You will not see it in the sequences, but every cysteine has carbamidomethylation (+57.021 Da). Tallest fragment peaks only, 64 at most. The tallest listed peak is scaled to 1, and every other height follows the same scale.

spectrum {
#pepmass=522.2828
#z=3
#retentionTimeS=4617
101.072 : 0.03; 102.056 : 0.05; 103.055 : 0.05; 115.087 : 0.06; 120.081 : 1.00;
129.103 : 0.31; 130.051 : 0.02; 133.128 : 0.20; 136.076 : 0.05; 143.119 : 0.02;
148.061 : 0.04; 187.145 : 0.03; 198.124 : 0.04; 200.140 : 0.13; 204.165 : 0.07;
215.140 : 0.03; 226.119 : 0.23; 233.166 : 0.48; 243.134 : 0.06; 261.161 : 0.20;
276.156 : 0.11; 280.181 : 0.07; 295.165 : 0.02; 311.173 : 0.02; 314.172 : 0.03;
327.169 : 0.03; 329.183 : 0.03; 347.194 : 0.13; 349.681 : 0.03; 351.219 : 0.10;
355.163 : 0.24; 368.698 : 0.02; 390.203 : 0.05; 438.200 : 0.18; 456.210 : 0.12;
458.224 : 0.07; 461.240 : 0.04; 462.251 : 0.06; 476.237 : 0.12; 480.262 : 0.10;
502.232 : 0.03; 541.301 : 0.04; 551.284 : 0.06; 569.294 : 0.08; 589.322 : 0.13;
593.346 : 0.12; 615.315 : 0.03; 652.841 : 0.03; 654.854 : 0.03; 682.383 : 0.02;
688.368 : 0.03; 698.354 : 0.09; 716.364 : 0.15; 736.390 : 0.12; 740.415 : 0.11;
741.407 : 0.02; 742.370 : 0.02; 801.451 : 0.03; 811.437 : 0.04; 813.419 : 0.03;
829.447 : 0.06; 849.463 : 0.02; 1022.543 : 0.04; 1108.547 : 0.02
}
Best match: LFPQETLFLEAKE (almost certain, 99%)
Modifications: none; Chemical formula: C74H113N15O22; Theoretical neutral mass: 1563.8185 Da; Precursor error: +5.2 ppm; Matched intensity: 69%; From protein: FAS-associated factor 1 (FAF1, Q9UNN5); Position in protein: 638-650; Protein's organism: Homo sapiens; Measured neutral mass: 1563.827 Da; Order not shown by the fragments: L1-F2, P3-E5
Peaks accounted for: 120.08 (immonium F) | 233.17 (a2) | 355.16 (int. PQE) | 226.12 (int. PQ) | 261.16 (b2) | 716.36 (b6) | 347.19 (y3) | 589.32 (y5) | 200.14 (int. AK) | 456.21 (int. PQET) | 476.24 (y4) | 736.39 (y6) | 276.16 (y2) | 698.35 (b6-H2O) | 569.29 (int. PQETL) | 458.22 (y4-H2O) | 829.45 (b7) | 243.13 (int. LE) | 102.06 (immonium E) | 390.20 (int. FLE) | 148.06 (y1) | 198.12 (int. PQ-CO) | 811.44 (b7-H2O) | 461.24 (int. FLEA) | 652.84 (y11++) | 215.14 (int. TL) | 615.32 (b5) | 314.17 (int. LEA) | 688.37 (a6) | 187.15 (int. TL-CO) | 801.45 (a7) | 101.07 (immonium Q) | 329.18 (y3-H2O) | 502.23 (int. FPQE) | 130.05 (y1-H2O) | 295.17 (y5++) | 368.70 (y6++)

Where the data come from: The analysed material came from Homo sapiens. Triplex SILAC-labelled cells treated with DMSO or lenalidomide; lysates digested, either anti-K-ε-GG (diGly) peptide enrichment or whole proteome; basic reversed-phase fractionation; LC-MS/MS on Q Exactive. Recorded for this sample: extract: whole proteome; method: triplex SILAC (light/medium/heavy), basic reversed-phase fractionation, Q Exactive; silac mix: light DMSO, medium lenalidomide 1 uM, heavy lenalidomide 10 uM; fraction: 13. Note that fragmentation was by HCD.